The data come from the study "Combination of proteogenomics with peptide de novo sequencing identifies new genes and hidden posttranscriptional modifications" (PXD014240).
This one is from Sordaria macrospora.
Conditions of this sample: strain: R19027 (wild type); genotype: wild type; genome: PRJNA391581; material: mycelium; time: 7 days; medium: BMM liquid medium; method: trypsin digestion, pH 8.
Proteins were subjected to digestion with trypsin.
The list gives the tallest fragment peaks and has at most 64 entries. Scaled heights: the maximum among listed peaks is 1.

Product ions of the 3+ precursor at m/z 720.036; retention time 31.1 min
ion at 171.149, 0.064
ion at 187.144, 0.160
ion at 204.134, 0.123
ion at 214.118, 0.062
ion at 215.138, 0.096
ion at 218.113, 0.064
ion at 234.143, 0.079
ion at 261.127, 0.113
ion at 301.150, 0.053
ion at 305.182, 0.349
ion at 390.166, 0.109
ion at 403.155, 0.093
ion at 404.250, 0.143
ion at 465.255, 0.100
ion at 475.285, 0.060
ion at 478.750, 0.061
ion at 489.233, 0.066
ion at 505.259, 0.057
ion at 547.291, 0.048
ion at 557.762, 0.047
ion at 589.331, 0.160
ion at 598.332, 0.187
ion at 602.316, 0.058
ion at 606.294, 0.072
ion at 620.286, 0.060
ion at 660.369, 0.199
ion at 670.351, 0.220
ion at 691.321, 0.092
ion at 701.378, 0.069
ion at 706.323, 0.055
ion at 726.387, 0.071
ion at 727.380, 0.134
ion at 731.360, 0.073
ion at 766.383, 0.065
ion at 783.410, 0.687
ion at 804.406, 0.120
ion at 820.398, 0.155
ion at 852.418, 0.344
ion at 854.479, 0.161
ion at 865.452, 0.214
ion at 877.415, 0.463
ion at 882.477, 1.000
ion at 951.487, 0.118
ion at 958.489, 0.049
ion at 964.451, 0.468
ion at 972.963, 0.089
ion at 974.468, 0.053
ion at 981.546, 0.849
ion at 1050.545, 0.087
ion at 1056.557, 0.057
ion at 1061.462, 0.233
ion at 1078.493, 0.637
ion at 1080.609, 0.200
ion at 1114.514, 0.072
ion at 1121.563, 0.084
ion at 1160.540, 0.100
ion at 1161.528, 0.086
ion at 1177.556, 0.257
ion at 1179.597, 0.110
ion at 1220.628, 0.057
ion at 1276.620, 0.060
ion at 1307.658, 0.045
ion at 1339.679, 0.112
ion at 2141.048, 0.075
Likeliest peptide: KGNQGIQGVVVNSGC[Carbamidomethyl]ANAVTGK [fairly confident]
Calculated monoisotopic mass: 2157.0960 Da; Share of listed intensity explained: 66%; Bond coverage: 15 of 21; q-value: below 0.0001; Protein match: Arginine biosynthesis bifunctional protein ArgJ, mitochondrial (SMACR_03990, A0A8S8ZZZ4); Observed mass: 2157.086 Da; Order not fixed by the main ion series: K1-I6, G21-K22
Explained peaks: y2 = 204.134, y3 = 305.182, y4 = 404.250, y5 = 475.285, y6 = 589.331, y7 = 660.369, y8 = 820.398, y9 = 877.415, y10 = 964.451, y11 = 1078.493, y12 = 1177.556, y13 = 1276.620, b6 = 598.332, b7 = 726.387, b8 = 783.410, b9 = 882.477, b10 = 981.546, b11 = 1080.609, y11-NH3 = 1061.462, y12-NH3 = 1160.540, b8-NH3 = 766.383, b9-NH3 = 865.452, a9 = 854.479, int(VN) = 214.118, int(VNS) = 301.150
Probably mixed in: M[Oxidation]LEVVPENIHDK (2+), giving b2 = 261.127, b3 = 390.166, y7 = 852.418, y8 = 951.487, y10 = 1179.597